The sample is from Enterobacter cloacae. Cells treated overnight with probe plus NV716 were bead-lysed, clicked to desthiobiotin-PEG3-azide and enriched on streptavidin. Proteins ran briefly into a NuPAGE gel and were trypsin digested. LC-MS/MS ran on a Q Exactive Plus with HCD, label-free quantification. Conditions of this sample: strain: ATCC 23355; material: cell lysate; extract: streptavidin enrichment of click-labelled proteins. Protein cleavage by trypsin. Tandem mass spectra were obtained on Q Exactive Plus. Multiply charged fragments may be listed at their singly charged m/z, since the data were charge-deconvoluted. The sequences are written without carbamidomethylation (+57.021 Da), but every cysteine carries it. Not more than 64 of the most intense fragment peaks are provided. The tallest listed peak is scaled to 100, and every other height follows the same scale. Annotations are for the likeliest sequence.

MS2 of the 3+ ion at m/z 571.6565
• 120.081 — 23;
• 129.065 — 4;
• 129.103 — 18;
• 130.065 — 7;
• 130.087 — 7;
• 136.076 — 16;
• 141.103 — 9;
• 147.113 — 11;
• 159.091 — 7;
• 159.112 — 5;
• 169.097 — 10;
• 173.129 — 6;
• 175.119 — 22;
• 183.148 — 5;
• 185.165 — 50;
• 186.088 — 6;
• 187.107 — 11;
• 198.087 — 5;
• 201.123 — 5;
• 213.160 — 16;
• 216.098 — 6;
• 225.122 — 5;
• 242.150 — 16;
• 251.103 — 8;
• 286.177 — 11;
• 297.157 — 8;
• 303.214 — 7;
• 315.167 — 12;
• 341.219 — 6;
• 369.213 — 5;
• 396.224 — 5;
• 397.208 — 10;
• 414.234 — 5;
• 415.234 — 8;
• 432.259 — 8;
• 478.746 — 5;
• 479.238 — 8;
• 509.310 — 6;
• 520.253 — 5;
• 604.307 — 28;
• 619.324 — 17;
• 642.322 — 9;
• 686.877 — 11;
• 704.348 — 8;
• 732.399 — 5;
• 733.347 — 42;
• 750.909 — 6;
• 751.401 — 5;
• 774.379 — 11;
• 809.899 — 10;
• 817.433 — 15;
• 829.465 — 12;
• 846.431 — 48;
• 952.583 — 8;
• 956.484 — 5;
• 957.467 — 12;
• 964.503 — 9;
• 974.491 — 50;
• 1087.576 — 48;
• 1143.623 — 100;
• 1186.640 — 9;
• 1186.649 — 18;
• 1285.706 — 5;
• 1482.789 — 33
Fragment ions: y1 175.119; y2 303.214; y3 432.259; y5 604.307; y6 733.347; y7 846.431; y8 974.491; y9 1087.576; y10 1186.640; y11 1285.706; y12++ 686.877; y13++ 750.909; b2 213.160; b3 341.219; y3-NH3 415.234; y8-H2O 956.484; y8-NH3 957.467; y8-H2O++ 478.746; y8-NH3++ 479.238; y13-H2O 1482.789; b5-H2O 509.310; a2 185.165; internal SV-CO 159.112; internal SV-H2O 169.097; internal SV 187.107; internal QS-H2O 198.087; internal QS 216.098; internal LQ 242.150; internal SVV 286.177; internal QSV-H2O 297.157; internal QSV 315.167; internal QSVV 414.234
ID: VLQSVVIQIEGDEKR
ID confidence: high
PTMs: none; Molecular formula: C74H129N21O25; Monoisotopic mass: 1711.9468 Da; Explained intensity: 57%; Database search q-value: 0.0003; Species: Enterobacter cloacae; Observed mass: 1711.948 Da; Order not fixed by the main ion series: V1-L2, G11-D12